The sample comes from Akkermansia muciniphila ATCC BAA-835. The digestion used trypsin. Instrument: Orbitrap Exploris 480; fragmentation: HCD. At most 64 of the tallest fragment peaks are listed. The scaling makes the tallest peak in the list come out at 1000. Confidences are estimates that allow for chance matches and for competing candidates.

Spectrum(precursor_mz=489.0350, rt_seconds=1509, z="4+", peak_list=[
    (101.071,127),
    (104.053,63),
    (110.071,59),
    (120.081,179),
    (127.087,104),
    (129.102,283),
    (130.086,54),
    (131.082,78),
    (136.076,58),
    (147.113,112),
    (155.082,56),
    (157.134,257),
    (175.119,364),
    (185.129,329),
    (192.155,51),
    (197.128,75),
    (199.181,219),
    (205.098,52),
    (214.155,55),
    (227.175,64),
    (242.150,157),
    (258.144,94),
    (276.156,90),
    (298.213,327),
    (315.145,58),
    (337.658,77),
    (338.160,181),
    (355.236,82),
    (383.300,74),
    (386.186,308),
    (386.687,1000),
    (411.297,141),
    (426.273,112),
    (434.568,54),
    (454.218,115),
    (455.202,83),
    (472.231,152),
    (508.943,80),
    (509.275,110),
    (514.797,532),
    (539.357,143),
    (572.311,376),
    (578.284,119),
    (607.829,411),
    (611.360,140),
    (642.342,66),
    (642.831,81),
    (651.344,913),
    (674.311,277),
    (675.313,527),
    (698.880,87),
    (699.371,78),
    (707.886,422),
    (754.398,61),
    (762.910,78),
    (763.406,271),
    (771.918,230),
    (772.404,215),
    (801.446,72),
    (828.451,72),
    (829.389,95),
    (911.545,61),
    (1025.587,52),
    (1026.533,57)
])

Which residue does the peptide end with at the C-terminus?
Lysine, i.e. K.

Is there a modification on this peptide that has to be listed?
The answer is no.

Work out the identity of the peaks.
101.07 = imm Q, 129.10 = y1-H2O, 130.09 = y1-NH3, 147.11 = y1, 157.13 = a2, 185.13 = b2, 199.18 = internal-LI-CO, 214.16 = internal-IQ-CO, 227.18 = internal-LI, 242.15 = internal-IQ, 258.14 = y2-H2O, 276.16 = y2, 298.21 = b3, 355.24 = internal-LIQ, 383.30 = a4, 411.30 = b4, 426.27 = internal-ALIQ, 434.57 = y12³⁺, 514.80 = y9²⁺, 539.36 = b5, 572.31 = y10²⁺, 607.83 = y11²⁺, 642.34 = y12-H2O²⁺, 642.83 = y12-NH3²⁺, 651.34 = y12²⁺, 698.88 = y13-H2O²⁺, 699.37 = y13-NH3²⁺, 707.89 = y13²⁺, 762.91 = y14-H2O²⁺, 763.41 = y14-NH3²⁺, 771.92 = y14²⁺, 801.45 = y7, 828.45 = y15²⁺

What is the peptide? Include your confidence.
IALIQLSADARPSVNKEK
How sure: 99%
Other possibilities: -

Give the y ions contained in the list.
y1, y2, y7, y9, y10, y11, y12, y13, y14 and y15.

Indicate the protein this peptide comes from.
Nitrilase/cyanide hydratase and apolipoprotein N-acyltransferase (Amuc_2118, B2UPP9), residues 4 to 21.

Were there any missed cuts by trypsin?
missed=1; after K16.

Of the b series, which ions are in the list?
b2, b3, b4 and b5.